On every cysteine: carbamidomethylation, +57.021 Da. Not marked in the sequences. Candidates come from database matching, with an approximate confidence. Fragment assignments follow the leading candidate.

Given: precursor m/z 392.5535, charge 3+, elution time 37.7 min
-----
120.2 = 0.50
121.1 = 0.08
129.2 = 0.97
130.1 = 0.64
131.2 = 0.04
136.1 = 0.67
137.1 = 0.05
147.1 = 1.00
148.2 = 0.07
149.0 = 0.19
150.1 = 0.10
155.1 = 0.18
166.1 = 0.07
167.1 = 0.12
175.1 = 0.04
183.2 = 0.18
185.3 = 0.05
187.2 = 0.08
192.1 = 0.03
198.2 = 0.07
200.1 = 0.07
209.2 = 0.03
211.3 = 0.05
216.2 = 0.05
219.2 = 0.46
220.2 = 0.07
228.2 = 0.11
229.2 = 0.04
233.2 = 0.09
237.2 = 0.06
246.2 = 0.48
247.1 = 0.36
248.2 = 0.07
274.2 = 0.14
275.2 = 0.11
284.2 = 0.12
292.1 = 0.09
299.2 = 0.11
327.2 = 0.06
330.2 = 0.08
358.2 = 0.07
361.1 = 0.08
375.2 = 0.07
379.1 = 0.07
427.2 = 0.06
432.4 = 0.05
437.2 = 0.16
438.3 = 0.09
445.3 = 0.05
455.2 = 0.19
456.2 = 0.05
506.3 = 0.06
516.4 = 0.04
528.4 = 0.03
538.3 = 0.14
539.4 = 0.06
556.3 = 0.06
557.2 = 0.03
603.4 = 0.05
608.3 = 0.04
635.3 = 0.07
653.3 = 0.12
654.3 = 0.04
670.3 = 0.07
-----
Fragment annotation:
147.1,y1 +K
246.2,y2 +V
506.3,y4 +IF
361.1,y6++ +TN
292.1,b2 +KY
455.2,b3 +Y
556.3,b4 +T
670.3,b5 +N
129.2,y1-H2O
274.2,b2-H2O
437.2,b3-H2O
538.3,b4-H2O
427.2,a3
228.2,y2-H2O or b3++
120.2,Imm-F
136.1,Imm-Y
456.2,b3 isotope
539.4,b4-H2O isotope
What it could be: {"KYYTNIFVK": "near certain"}
Mods: none | Formula: C58H86N12O14 | Calculated mass: 1174.6386 Da | Error: +0.0 ppm | Intensity explained: 51% | Bonds covered: 6 of 8 | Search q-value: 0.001 | Measured neutral mass: 1174.639 Da | Residues the ladder does not order: K1-Y2, I6-F7

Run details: The origin of the sample is Flavobacterium sp. 316. The sample: strain: DSM2064 (UW101); treatment: phosphate deplete; dose: 50 µM KH2PO4; medium: Minimal A medium with glucose. Digestion protease: trypsin. Recorded on Orbitrap Fusion ETD. MS2 resolution: low (0.5 m/z tolerance).